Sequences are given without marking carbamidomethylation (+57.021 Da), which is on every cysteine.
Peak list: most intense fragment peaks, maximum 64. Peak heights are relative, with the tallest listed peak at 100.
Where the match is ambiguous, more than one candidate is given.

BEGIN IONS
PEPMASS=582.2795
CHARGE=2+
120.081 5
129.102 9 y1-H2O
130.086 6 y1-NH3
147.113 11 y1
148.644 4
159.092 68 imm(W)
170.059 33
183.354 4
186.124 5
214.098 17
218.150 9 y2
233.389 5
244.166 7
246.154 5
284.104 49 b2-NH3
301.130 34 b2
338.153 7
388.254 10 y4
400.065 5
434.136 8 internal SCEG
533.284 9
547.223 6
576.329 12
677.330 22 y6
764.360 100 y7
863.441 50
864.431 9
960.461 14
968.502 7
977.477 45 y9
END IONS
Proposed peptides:
#1 WNVSCEGLAK, 99%
Modifications: only the fixed ones; Formula: C50H78N14O16S; Share of listed intensity explained: 64%; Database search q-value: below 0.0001; Protein: Nesprin-1-like isoform X1 (LOC113497210, A0A7E5VVT2); Position in protein: 7271-7280; Protein's organism: Trichoplusia ni; Neutral mass: 1162.544 Da

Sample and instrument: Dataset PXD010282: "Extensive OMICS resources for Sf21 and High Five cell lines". Species in the dataset: Spodoptera frugiperda and Trichoplusia ni. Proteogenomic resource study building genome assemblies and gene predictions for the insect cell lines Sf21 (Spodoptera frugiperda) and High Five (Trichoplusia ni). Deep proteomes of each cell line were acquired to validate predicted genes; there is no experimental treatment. Experimental condition: strain: High Five; material: cells; extract: tryptic peptides, high pH reversed-phase prefractionated; method: MaxQuant Andromeda peak list, HCD FTMS. Proteolysis was carried out with trypsin. Multiply charged fragments may be listed at their singly charged m/z, since the data were charge-deconvoluted.